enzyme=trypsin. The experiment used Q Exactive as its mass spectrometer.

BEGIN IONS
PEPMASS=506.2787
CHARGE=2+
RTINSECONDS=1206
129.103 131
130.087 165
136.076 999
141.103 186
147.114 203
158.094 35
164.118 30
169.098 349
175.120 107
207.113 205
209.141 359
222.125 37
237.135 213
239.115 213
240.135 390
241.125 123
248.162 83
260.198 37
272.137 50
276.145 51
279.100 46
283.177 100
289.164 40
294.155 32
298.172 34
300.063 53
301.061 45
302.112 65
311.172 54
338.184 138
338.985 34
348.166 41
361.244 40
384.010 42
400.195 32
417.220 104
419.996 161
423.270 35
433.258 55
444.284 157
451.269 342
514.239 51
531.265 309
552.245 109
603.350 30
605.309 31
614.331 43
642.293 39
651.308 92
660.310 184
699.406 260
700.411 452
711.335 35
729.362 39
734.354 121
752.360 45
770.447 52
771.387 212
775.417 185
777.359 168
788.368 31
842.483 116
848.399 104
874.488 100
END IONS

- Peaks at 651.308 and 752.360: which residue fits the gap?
  A residue mass of 101.048, that of threonine (T), matches the observed gap of 101.052.

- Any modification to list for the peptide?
  No reportable modification.

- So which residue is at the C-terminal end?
  K (lysine).

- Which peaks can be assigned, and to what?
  [(147.114, "y_1"), (260.198, "y_2"), (361.244, "y_3"), (775.417, "y_7"), (874.488, "y_8"), (237.135, "b_2"), (552.245, "b_5"), (651.308, "b_6"), (752.360, "b_7"), (129.103, "y_1-H2O"), (130.087, "y_1-NH3"), (348.166, "b_3-H2O"), (734.354, "b_7-H2O"), (209.141, "a_2"), (338.184, "a_3")]

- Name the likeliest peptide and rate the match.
  HVEGEVTLK (confident)
Probably mixed in: HTVLYDQENQNR, charge 3, m/z 506.24; its peaks: y_1 175.120, b_2 239.115, y_2 289.164, y_3 417.220, b_4 451.269, y_4 531.265, b_5 614.331, y_5 660.310, b_6 729.362, y_6 788.368